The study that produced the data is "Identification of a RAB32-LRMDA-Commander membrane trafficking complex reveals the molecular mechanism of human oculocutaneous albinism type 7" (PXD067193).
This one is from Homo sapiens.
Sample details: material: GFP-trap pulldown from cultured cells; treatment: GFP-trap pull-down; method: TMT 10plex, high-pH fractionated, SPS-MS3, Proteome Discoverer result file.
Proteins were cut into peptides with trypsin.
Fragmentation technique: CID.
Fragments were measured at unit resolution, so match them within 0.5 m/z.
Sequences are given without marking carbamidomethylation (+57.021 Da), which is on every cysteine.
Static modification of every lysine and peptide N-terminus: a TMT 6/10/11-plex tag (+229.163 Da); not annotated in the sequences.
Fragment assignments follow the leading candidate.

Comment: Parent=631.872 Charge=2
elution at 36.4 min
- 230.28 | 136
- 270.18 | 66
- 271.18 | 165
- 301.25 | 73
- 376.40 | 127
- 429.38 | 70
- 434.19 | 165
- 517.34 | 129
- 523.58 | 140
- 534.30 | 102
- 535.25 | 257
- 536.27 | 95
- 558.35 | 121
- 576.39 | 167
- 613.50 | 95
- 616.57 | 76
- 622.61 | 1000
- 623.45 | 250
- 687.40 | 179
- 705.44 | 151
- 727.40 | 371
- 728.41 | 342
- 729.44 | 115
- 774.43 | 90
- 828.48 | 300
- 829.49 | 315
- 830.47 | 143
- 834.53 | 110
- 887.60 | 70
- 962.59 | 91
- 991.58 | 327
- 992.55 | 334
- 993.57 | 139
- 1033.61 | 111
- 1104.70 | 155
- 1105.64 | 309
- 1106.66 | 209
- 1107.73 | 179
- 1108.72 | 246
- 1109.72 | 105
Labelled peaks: 301.25 [b1+], 376.40 [y1+], 429.38 [b2+], 558.35 [b3+], 576.39 [y3+], 622.61 [p-H2O++], 687.40 [b4+], 705.44 [y4+], 774.43 [b5+], 834.53 [y5+], 887.60 [b6+], 962.59 [y6+]
Possible peptides:
1) AQEESLK (confidence 95%)
Modifications: only the fixed ones
Calculated mass: 1261.7284 Da
Share of listed intensity explained: 29%
Backbone bonds with an ion: 6 of 6
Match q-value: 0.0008
Measured neutral mass: 1261.729 Da
Order not shown by the fragments: none